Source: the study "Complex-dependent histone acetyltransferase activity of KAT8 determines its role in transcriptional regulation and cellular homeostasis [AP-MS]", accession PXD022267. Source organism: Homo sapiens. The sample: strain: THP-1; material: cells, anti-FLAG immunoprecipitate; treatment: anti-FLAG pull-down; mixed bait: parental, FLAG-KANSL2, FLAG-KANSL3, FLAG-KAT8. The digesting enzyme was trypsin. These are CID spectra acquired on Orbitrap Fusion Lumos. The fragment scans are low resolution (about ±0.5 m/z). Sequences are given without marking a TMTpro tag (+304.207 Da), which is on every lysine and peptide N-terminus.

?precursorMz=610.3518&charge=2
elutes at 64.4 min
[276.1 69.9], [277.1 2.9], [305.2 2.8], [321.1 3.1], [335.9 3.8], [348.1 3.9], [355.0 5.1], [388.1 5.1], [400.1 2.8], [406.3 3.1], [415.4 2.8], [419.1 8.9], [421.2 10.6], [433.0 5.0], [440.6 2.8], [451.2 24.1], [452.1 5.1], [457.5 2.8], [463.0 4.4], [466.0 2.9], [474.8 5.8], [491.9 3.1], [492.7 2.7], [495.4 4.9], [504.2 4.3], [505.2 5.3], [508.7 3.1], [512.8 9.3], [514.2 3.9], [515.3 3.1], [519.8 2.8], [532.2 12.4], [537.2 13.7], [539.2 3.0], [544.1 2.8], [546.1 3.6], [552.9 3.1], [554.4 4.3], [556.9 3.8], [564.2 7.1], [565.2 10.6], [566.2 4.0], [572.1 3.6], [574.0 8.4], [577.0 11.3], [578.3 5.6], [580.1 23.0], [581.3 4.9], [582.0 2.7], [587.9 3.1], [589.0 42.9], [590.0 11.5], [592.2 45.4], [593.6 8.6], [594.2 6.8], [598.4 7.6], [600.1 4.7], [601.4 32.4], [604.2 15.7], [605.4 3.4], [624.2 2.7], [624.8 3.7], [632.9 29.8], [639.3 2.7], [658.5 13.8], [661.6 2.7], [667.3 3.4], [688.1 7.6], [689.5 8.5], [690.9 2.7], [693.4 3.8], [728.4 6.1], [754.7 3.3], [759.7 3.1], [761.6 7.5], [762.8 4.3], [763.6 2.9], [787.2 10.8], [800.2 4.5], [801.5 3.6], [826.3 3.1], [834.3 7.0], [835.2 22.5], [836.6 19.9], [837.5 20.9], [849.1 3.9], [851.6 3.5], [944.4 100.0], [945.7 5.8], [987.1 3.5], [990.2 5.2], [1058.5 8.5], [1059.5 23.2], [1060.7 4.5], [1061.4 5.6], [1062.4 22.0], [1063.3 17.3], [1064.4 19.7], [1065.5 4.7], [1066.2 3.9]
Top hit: NIPVTDTR
Confidence: more likely than not, 75%
Other candidates: anything else, less likely, 25%
Observed mass: 1218.689 Da
Marked peaks: [(276.1, "y2"), (419.1, "b1"), (532.2, "b2"), (728.4, "b4"), (944.4, "b6"), (514.2, "b2-H2O"), (504.2, "a2")]